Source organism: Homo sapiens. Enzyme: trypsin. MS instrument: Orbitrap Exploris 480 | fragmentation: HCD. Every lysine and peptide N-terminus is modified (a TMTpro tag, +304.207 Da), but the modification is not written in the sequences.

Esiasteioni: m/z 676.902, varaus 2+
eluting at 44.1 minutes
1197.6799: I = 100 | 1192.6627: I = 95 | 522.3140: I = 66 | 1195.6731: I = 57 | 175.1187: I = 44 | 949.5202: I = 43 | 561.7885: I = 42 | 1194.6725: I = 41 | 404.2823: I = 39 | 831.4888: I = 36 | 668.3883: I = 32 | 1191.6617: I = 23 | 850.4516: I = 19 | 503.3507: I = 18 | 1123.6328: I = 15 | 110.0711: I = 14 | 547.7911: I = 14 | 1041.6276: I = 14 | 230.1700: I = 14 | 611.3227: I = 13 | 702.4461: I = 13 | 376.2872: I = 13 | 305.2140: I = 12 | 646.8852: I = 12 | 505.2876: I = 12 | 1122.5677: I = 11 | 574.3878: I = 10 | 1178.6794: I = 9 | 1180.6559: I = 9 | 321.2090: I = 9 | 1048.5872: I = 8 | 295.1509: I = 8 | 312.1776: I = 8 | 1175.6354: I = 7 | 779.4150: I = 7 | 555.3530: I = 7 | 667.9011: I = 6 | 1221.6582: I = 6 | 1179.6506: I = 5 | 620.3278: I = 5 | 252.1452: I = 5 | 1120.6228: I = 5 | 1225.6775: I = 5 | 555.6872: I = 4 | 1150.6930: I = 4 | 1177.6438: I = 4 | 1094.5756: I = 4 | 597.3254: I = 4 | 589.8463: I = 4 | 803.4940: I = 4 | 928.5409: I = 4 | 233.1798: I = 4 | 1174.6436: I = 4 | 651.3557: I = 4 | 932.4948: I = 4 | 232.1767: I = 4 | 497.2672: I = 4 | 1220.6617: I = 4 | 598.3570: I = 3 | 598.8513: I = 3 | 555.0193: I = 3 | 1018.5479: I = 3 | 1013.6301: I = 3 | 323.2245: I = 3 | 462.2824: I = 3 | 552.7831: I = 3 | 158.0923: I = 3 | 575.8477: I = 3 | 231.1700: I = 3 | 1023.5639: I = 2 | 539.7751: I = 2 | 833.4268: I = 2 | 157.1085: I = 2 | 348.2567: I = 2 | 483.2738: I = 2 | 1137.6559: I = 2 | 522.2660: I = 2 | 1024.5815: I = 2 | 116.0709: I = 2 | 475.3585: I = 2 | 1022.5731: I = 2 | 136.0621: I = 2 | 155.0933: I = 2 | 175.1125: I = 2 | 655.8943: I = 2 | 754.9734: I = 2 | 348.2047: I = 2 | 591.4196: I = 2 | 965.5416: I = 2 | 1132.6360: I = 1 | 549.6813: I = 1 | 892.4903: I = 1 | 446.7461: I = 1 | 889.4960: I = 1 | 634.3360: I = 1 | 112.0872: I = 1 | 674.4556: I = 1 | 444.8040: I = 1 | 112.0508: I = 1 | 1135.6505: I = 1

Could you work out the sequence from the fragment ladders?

The precursor at m/z 676.902, charge 2+, has a neutral mass of 1351.789 Da.

y series, C-terminal end first, starting from the mass of water plus a proton (19.018):
y1 175.1187: +156.1009 = R
y2 312.1776: +137.0589 = H
y4 522.3140: +210.1364 = possibly L/I + P
y5 651.3557: +129.0417 = E
y6 779.4150: +128.0593 = Q
y7 850.4516: +71.0366 = A
y8 949.5202: +99.0686 = V
MH+ exceeds the last y ion by 403.28, corresponding to V with the terminal +304.21

b series, read from the N-terminus, starting from a proton (1.007):
b1 404.2823: +403.2750 = V with the terminal +304.21
b2 503.3507: +99.0684 = V
b3 574.3878: +71.0371 = A
b4 702.4461: +128.0583 = Q
b5 831.4888: +129.0427 = E
b6 928.5409: +97.0521 = P
b7 1041.6276: +113.0867 = L/I
b8 1178.6794: +137.0518 = H
Beyond the last b ion, up to the whole peptide (MH+, less water): 156.11 = R

The matched peptide is VVAQEPLHR, calculated mass 1351.790 Da. The mass differences alone cannot distinguish L from I.

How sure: very strong
Identified fragments:
175.12,y1
312.18,y2
522.31,y4
651.36,y5
779.42,y6
850.45,y7
949.52,y8
404.28,b1
503.35,b2
574.39,b3
702.45,b4
831.49,b5
928.54,b6
1041.63,b7
1178.68,b8
589.85,b8++
157.11,y1-H2O
158.09,y1-NH3
295.15,y2-NH3
505.29,y4-NH3
634.34,y5-NH3
833.43,y7-NH3
932.49,y8-NH3
376.29,a1
475.36,a2
674.46,a4
803.49,a5
1013.63,a7
1150.69,a8
667.90,precursor-H2O++
668.39,precursor-NH3++
348.20,internal-PLH
110.07,H immonium
112.09,R-NH3 immonium
305.21,intact tag